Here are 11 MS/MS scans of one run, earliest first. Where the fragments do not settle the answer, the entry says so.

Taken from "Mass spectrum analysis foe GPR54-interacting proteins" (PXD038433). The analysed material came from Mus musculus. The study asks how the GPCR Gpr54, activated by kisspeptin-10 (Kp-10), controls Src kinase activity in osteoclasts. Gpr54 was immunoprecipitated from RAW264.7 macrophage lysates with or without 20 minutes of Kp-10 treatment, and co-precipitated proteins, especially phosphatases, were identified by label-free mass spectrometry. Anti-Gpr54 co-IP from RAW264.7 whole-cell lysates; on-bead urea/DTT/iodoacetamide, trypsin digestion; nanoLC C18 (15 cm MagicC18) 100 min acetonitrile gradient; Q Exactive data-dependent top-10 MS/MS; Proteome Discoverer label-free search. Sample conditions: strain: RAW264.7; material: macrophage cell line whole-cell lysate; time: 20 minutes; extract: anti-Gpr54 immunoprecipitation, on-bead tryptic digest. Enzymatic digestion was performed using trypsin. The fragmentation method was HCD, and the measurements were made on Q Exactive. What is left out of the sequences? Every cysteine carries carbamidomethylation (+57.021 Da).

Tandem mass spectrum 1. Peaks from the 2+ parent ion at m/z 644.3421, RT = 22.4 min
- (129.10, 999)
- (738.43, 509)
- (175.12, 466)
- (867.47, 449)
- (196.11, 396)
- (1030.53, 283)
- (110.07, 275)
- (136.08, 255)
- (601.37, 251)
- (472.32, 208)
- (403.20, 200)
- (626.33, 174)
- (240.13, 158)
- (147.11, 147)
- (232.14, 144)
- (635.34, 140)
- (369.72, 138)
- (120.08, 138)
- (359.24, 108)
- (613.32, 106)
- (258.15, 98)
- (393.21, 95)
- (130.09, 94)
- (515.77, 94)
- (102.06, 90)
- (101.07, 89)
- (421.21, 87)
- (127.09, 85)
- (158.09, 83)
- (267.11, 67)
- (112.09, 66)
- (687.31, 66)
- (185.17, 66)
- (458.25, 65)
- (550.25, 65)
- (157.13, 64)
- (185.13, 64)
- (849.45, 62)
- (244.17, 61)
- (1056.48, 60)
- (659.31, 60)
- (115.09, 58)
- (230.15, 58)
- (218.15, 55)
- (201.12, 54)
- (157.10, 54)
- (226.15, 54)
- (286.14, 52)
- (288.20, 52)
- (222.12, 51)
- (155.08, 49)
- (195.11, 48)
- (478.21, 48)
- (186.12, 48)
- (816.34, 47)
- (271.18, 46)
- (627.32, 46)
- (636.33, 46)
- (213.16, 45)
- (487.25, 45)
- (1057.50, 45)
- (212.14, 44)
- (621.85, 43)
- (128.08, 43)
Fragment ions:
mz,ion
175.12,y1
288.20,y2
359.24,y3
472.32,y4
601.37,y5
738.43,y6
369.72,y6++
867.47,y7
1030.53,y8
515.77,y8++
258.15,b2
421.21,b3
550.25,b4
687.31,b5
158.09,y1-NH3
271.18,y2-NH3
849.45,y7-H2O
240.13,b2-H2O
403.20,b3-H2O
102.06,a1
230.15,a2
393.21,a3
635.34,p-H2O++
157.13,internal-LA-CO
185.13,internal-LA
267.11,internal-EH
110.07,immonium H
112.09,immonium R-NH3
136.08,immonium Y
Proposed peptide: [Formyl]-TKYEHELALR
Match confidence: 0.90
Also possible: -

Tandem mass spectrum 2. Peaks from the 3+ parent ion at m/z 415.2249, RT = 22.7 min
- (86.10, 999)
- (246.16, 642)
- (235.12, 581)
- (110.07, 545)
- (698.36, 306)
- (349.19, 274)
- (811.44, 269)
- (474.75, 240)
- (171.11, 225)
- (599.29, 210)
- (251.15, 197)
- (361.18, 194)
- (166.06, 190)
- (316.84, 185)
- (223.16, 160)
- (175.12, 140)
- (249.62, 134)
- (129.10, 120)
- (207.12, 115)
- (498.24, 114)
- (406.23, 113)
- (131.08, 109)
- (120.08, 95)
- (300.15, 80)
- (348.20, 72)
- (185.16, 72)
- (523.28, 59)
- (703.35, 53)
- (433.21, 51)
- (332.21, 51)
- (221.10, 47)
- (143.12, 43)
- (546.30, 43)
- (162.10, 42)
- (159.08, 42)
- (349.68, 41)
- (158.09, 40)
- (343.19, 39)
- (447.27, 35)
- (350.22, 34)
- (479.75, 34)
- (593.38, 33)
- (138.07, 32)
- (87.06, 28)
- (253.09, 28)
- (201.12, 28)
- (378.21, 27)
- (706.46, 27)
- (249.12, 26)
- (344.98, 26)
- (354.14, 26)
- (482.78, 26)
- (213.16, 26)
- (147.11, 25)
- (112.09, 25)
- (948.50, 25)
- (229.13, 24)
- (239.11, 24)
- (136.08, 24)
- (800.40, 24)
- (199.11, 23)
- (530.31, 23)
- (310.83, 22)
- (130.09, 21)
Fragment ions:
mz,ion
175.12,y1
246.16,y2
361.18,y3
498.24,y4
249.62,y4++
599.29,y5
300.15,y5++
698.36,y6
349.68,y6++
811.44,y7
406.23,y7++
948.50,y8
474.75,y8++
316.84,y8+++
523.28,y9++
349.19,y9+++
199.11,b2
546.30,b5
158.09,y1-NH3
229.13,y2-NH3
171.11,a2
185.16,internal-LV-CO
201.12,internal-VT
207.12,internal-PH-CO
213.16,internal-LV
221.10,internal-TH-H2O
223.16,internal-HL-CO
235.12,internal-PH
239.11,internal-TH
251.15,internal-HL
253.09,internal-HD
348.20,internal-IPH
350.22,internal-HLV
354.14,internal-THD
447.27,internal-PHLV
86.10,immonium L/I
110.07,immonium H
112.09,immonium R-NH3
Proposed peptide: [Formyl]-GIPHLVTHDAR
Match confidence: 0.85
Also possible: -

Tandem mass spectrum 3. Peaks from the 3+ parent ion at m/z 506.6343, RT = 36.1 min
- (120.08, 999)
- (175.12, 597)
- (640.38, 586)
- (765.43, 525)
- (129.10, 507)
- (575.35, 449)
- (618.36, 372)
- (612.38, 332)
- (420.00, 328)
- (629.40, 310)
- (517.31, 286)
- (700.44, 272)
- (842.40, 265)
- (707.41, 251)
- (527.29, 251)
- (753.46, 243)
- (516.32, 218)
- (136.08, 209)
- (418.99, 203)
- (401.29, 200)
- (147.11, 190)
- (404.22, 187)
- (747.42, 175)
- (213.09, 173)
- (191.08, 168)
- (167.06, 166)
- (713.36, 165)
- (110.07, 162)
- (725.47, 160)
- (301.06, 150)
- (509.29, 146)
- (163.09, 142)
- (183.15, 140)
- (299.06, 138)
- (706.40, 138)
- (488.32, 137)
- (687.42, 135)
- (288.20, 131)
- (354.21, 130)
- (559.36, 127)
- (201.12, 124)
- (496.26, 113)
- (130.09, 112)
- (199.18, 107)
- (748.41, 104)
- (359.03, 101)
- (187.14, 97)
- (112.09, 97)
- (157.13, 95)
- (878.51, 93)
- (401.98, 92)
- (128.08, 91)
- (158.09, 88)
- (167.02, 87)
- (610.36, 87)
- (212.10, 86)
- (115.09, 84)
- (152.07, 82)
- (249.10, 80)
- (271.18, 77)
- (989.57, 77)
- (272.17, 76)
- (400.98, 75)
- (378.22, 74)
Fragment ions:
mz,ion
175.12,y1
404.22,y3
517.31,y4
618.36,y5
765.43,y6
878.51,y7
527.29,b5
640.38,b6
753.46,b7
158.09,y1-NH3
747.42,y6-H2O
120.08,b2-NH3++
509.29,b5-H2O
612.38,a6
725.47,a7
112.09,immonium R-NH3
Proposed peptide: RVPSSLIFTIQTR
Match confidence: 0.99
Also possible: -

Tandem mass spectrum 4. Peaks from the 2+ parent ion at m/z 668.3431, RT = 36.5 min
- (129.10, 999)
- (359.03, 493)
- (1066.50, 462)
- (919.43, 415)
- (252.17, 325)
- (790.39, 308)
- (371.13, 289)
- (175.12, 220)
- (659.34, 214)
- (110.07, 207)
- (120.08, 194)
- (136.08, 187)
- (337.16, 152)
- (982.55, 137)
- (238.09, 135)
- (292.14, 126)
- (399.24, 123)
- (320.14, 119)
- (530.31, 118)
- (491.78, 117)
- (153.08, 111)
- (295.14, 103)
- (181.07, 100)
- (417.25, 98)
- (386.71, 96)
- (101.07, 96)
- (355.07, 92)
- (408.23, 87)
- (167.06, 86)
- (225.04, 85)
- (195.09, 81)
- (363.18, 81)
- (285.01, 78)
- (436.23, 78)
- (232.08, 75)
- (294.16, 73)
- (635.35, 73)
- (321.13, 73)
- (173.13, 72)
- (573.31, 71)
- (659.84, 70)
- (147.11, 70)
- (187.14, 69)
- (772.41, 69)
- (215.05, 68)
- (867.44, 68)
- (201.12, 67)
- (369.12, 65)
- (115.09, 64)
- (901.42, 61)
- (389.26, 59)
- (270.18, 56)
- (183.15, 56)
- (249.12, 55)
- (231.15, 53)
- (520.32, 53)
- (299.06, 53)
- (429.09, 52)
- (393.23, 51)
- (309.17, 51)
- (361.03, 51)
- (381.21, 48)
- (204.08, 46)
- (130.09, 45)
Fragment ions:
mz,ion
175.12,y1
530.31,y4
659.34,y5
790.39,y6
919.43,y7
1066.50,y8
270.18,b2
417.25,b3
901.42,y7-H2O
252.17,b2-H2O
399.24,b3-H2O
389.26,a3
101.07,immonium Q
120.08,immonium F
Proposed peptide: [Formyl]-IKFEMEQNLR
Match confidence: 0.80
Also possible: -

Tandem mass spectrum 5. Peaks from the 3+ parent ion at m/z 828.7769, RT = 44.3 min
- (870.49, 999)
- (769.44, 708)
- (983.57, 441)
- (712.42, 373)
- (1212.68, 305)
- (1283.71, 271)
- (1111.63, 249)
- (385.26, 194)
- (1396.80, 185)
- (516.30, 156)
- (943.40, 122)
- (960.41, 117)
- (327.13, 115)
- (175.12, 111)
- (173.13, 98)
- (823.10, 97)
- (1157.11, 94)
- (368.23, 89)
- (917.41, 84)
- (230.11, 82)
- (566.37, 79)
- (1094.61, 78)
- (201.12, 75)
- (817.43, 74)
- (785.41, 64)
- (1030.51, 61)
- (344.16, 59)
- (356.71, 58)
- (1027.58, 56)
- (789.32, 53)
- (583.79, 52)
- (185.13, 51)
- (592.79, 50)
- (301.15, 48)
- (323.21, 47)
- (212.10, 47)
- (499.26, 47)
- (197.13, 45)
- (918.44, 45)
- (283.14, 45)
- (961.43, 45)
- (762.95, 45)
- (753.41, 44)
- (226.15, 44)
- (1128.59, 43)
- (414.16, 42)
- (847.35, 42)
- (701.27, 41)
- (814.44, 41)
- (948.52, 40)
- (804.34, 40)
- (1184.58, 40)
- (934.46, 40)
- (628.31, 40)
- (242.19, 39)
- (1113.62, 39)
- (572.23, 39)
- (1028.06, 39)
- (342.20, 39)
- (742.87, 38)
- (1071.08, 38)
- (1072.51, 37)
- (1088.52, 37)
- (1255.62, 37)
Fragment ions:
mz,ion
175.12,y1
385.26,y3
516.30,y4
712.42,y6
356.71,y6++
769.44,y7
870.49,y8
983.57,y9
1111.63,y10
1212.68,y11
1283.71,y12
1396.80,y13
762.95,y14++
1027.58,y19++
1071.08,y20++
1128.59,y21++
1157.11,y22++
344.16,b3
847.35,b8
1088.52,b10
368.23,y3-NH3
499.26,y4-NH3
1094.61,y10-NH3
212.10,b2-NH3
327.13,b3-NH3
414.16,b4-NH3
572.23,b6-NH3
701.27,b7-NH3
943.40,b9-NH3
1184.58,b11-NH3
592.79,b11-NH3++
1255.62,b12-NH3
628.31,b12-NH3++
742.87,b14-NH3++
823.10,p-NH3+++
185.13,internal-LA
197.13,internal-PV
230.11,internal-TQ
242.19,internal-LK
283.14,internal-ATQ-H2O
301.15,internal-ATQ
Proposed peptide: [Carbamyl]-KGDSSAEELKLATQLTGPVMPIR
Match confidence: 0.90
Also possible: -

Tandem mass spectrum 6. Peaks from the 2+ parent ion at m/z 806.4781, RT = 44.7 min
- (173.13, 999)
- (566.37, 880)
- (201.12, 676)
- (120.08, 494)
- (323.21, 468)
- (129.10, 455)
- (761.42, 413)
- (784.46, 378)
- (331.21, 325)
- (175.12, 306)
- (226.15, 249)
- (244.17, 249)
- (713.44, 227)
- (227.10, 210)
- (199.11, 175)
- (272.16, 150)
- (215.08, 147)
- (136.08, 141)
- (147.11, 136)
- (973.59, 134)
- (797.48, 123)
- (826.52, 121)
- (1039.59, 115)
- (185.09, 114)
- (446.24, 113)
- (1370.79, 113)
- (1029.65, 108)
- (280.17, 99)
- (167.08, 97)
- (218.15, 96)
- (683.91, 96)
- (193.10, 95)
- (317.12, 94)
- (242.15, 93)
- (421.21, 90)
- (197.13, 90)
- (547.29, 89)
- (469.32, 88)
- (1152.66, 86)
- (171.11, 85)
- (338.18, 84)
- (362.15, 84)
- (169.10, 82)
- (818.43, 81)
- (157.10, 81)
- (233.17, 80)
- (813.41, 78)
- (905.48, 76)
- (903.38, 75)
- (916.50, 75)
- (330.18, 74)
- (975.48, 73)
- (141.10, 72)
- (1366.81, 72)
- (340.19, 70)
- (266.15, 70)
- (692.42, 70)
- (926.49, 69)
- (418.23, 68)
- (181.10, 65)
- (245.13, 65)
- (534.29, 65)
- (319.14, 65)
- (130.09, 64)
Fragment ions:
mz,ion
175.12,y1
1029.65,y9
692.42,y12++
813.41,b7
926.49,b8
1039.59,b9
1152.66,b10
330.18,y3-NH3
1366.81,y12-NH3
683.91,y12-NH3++
201.12,a2
797.48,p-H2O++
Proposed peptide: [Formyl]-VTPTRTEIIILATR
Match confidence: 0.55
Also possible: VT[Formyl]PTRTEIIILATR (0.25); VTPT[Formyl]RTEIIILATR (0.10)
Same sequence; the site is what is uncertain.

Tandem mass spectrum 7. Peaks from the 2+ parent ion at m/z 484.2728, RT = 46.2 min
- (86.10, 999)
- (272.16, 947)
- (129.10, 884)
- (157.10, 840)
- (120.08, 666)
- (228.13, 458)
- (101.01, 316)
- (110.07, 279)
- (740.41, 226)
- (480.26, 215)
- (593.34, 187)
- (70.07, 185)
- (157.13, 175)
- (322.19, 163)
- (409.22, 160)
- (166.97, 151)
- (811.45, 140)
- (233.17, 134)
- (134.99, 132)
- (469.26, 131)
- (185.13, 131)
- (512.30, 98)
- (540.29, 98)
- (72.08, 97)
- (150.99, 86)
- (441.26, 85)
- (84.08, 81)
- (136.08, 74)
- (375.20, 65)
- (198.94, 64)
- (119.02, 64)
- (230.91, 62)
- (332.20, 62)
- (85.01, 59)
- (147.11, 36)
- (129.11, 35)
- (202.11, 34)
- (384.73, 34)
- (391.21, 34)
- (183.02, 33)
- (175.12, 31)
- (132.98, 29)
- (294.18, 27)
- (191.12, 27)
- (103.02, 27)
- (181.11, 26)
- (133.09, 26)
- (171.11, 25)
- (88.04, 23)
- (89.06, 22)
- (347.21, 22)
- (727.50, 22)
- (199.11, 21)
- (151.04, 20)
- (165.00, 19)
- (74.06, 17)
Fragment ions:
mz,ion
175.12,y1
322.19,y2
480.26,y4
593.34,y5
740.41,y6
811.45,y7
228.13,b2
375.20,b3
129.10,a1
347.21,a3
272.16,internal-LSA
332.20,internal-AFL
86.10,immonium L/I
120.08,immonium F
129.11,immonium R
Proposed peptide: K[Formyl]AFLSAFR
Match confidence: 0.70
Also possible: [Formyl]-KAFLSAFR (0.20)
Same sequence; the site is what is uncertain.

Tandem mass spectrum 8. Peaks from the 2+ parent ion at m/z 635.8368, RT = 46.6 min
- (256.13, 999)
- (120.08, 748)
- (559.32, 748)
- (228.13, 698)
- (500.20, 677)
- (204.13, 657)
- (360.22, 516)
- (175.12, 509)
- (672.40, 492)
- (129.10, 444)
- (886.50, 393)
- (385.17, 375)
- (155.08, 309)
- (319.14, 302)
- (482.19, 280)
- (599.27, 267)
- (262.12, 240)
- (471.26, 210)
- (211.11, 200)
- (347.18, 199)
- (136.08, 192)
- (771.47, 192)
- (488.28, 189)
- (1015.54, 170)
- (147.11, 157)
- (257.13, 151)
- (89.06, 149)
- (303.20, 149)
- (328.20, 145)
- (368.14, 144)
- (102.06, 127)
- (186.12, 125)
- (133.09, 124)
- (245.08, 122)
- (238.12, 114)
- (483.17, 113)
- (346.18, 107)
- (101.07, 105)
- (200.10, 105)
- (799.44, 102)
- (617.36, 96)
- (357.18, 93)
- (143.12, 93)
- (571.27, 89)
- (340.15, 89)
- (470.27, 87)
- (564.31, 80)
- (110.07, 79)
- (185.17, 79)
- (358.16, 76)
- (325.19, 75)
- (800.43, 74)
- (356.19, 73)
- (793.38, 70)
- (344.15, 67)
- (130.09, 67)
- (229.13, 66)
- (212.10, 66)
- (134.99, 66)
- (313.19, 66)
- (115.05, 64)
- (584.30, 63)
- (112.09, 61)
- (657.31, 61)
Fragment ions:
mz,ion
147.11,y1
204.13,y2
303.20,y3
360.22,y4
488.28,y5
559.32,y6
672.40,y7
771.47,y8
886.50,y9
1015.54,y10
256.13,b2
385.17,b3
500.20,b4
599.27,b5
129.10,y1-H2O
130.09,y1-NH3
186.12,y2-H2O
471.26,y5-NH3
238.12,b2-H2O
368.14,b3-NH3
482.19,b4-H2O
483.17,b4-NH3
115.05,a1
228.13,a2
357.18,a3
571.27,a5
200.10,internal-AQ
245.08,internal-ED
313.19,internal-IAQ
340.15,internal-IED-H2O
344.15,internal-EDV
356.19,internal-AQGV
358.16,internal-IED
101.07,immonium Q
102.06,immonium E
Proposed peptide: [Formyl]-NIEDVIAQGVGK
Match confidence: 0.80
Also possible: -

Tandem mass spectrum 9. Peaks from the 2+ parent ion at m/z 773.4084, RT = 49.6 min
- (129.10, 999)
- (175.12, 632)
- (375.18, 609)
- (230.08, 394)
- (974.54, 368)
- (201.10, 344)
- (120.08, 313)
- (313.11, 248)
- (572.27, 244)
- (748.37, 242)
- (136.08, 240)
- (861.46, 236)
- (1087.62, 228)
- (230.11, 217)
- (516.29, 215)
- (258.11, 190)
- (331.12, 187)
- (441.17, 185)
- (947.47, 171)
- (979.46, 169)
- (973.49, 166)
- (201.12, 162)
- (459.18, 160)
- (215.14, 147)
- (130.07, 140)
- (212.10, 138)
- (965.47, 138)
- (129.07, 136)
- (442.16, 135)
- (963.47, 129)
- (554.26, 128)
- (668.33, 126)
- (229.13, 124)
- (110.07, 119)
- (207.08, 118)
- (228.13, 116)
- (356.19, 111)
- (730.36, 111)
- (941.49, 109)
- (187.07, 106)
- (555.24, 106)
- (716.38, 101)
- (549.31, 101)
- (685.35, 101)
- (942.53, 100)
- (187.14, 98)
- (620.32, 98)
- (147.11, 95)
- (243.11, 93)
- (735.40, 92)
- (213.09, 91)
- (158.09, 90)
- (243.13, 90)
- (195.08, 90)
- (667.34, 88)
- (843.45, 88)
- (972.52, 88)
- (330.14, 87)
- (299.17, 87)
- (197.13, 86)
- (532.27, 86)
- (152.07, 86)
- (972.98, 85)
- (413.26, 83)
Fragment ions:
mz,ion
175.12,y1
748.37,y5
861.46,y6
974.54,y7
1087.62,y8
230.08,b2
331.12,b3
459.18,b4
572.27,b5
685.35,b6
158.09,y1-NH3
375.18,y2-H2O
313.11,b3-H2O
441.17,b4-H2O
442.16,b4-NH3
554.26,b5-H2O
555.24,b5-NH3
667.34,b6-H2O
356.19,internal-INQ
Proposed peptide: DNTQLLINQLW[Dioxidation]R
Match confidence: 0.85
Also possible: -

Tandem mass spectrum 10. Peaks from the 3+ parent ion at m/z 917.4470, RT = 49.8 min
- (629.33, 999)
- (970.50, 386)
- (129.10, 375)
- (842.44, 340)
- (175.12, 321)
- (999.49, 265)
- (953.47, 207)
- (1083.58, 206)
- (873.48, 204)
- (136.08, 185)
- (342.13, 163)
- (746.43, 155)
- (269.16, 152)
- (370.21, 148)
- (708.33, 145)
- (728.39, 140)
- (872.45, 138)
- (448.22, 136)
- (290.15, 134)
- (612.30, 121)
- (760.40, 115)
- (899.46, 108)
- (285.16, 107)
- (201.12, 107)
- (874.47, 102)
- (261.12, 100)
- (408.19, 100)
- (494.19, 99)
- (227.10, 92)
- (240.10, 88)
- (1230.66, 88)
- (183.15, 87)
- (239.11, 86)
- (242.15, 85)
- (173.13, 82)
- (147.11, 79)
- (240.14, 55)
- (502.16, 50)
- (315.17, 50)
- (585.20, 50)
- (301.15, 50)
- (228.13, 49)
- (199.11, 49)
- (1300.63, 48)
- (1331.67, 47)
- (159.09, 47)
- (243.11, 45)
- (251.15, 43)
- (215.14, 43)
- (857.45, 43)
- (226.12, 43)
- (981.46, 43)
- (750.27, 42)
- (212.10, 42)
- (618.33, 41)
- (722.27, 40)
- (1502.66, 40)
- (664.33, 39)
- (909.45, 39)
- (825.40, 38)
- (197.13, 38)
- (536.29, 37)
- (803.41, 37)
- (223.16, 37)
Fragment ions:
mz,ion
175.12,y1
290.15,y2
629.33,y5
315.17,y5++
728.39,y6
842.44,y7
970.50,y8
1083.58,y9
1230.66,y10
301.15,b2
708.33,b5
612.30,y5-NH3
825.40,y7-NH3
953.47,y8-NH3
1502.66,b12-H2O
370.21,a3
197.13,internal-VP
199.11,internal-PE-CO
227.10,internal-PE
242.15,internal-IQ
243.11,internal-QN
261.12,internal-PY
342.13,internal-PED
408.19,internal-PYF
502.16,internal-PEDC
536.29,internal-KPYF
618.33,internal-PYFPI
750.27,internal-PEDCTF
136.08,immonium Y
Proposed peptide: [Carbamyl]-EKPYFPIPEDCTFIQNVPLEDR
Match confidence: 0.50
Also possible: EK[Carbamyl]PYFPIPEDCTFIQNVPLEDR (0.30)
Same sequence; the site is what is uncertain.

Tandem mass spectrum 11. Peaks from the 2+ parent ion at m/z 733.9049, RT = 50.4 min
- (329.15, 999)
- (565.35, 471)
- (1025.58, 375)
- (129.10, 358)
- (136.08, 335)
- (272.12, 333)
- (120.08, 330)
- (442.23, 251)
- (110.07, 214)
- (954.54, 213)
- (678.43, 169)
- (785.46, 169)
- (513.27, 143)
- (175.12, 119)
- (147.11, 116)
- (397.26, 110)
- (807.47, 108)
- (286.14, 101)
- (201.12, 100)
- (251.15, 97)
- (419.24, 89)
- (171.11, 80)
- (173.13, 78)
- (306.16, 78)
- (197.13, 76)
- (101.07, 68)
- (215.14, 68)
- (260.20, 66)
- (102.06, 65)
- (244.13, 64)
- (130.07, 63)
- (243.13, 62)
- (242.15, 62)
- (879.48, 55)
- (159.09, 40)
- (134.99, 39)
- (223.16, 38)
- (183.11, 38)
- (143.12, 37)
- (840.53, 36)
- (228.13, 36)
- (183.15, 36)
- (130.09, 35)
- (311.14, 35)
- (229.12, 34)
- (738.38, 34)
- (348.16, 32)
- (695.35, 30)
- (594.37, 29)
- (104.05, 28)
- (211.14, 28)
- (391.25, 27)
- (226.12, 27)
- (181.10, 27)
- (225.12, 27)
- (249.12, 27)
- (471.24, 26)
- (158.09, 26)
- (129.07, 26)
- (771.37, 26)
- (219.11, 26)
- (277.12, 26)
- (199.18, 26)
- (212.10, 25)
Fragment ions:
mz,ion
147.11,y1
260.20,y2
397.26,y3
565.35,y5
678.43,y6
807.47,y7
954.54,y8
1025.58,y9
272.12,b2
329.15,b3
442.23,b4
513.27,b5
129.10,y1-H2O
130.09,y1-NH3
311.14,b3-H2O
771.37,b7-H2O
244.13,a2
143.12,internal-LG-CO
171.11,internal-LG
183.15,internal-IP-CO
211.14,internal-IP
215.14,internal-EI-CO
219.11,internal-AF
223.16,internal-HI-CO
225.12,internal-EI-H2O
242.15,internal-GLA
243.13,internal-EI
249.12,internal-FE-CO
251.15,internal-HI
277.12,internal-FE
306.16,internal-PAH
348.16,internal-AFE
419.24,internal-IPAH
102.06,immonium E
110.07,immonium H
120.08,immonium F
Proposed peptide: [Carbamyl]-DLGLAFEIPAHIK
Match confidence: 0.85
Also possible: -